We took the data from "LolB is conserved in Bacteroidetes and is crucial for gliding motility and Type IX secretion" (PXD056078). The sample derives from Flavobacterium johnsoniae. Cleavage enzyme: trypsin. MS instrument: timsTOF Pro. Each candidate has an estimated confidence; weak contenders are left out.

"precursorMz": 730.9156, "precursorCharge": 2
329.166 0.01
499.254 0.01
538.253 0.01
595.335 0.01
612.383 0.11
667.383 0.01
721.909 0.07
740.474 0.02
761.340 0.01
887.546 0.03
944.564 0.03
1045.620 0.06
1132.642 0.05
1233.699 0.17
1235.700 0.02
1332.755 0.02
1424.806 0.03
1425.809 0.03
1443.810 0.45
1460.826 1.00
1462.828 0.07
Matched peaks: y5 = 612.383; y6 = 740.474; y7 = 887.546; y8 = 944.564; y9 = 1045.620; y10 = 1132.642; y11 = 1233.699; y12 = 1332.755; b5-18 = 499.254; precursor-18^2 = 721.909; precursor = 1460.826
Potential peptides:
1. QVTSTGFKPIVQR	very strong
Molecular formula: C65H109N19O19 | Calculated mass: 1459.8147 Da | Species: Flavobacterium johnsoniae | Precursor neutral mass: 1459.817 Da | Termini: one end was not made by the enzyme